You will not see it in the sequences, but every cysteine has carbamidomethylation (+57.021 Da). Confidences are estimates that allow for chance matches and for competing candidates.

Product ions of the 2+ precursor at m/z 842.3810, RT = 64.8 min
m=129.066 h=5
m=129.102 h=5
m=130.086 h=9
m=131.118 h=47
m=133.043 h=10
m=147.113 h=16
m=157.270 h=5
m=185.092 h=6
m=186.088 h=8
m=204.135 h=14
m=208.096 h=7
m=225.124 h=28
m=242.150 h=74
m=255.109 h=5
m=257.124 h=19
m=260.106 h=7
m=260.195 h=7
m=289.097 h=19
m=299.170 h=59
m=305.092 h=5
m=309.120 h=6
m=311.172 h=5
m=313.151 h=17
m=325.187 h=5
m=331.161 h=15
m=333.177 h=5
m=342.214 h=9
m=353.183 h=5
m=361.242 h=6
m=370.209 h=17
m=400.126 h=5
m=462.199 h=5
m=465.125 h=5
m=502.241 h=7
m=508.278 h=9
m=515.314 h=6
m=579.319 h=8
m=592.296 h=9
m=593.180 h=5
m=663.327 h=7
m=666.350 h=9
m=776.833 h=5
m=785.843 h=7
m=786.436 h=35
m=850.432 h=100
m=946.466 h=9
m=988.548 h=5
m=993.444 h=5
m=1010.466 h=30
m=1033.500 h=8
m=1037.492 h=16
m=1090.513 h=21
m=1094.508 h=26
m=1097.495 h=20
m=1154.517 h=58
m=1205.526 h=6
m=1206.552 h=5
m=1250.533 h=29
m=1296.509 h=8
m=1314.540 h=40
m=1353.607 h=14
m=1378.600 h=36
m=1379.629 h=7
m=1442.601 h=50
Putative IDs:
* LQGACGSCPSSAM[Oxidation]TLK, probability 0.99
Elemental formula: C66H114N20O25S3
Theoretical neutral mass: 1682.7426 Da
Mass error: +2.9 ppm
Share of listed intensity explained: 72%
Bonds covered: 14 of 15
Order not shown by the fragments: P9-S10
Fragment ions:
129.066 → internal GA
129.102 → y1-H2O
130.086 → y1-NH3
133.043 → immonium C(cam)
147.113 → y1
185.092 → internal PS
186.088 → internal QG
225.124 → b2-NH3
242.150 → b2
257.124 → internal QGA
260.195 → y2
289.097 → internal GAC
299.170 → b3
305.092 → internal CGS
342.214 → a4
353.183 → b4-NH3
361.242 → y3
370.209 → b4
465.125 → internal CGSC
508.278 → y4
579.319 → y5
666.350 → y6
776.833 → y15-H2O++
785.843 → y15++
786.436 → y8-CH4SO
850.432 → y8
946.466 → y9-CH4SO
993.444 → y9-NH3
1010.466 → y9
1033.500 → y10-CH4SO
1090.513 → y11-CH4SO
1097.495 → y10
1154.517 → y11
1314.540 → y12
1378.600 → y14-CH4SO
1442.601 → y14

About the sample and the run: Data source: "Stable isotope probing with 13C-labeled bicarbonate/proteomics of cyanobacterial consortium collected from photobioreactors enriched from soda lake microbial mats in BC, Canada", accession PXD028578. The material is from Phormidium sp. OSCR. Experimental condition: material: cell pellet; treatment: 13C-bicarbonate (2% 13C); setting: stirred photobioreactor, 16:8 h light:dark. Proteins were subjected to digestion with trypsin. Fragmentation: HCD; instrument: Q Exactive.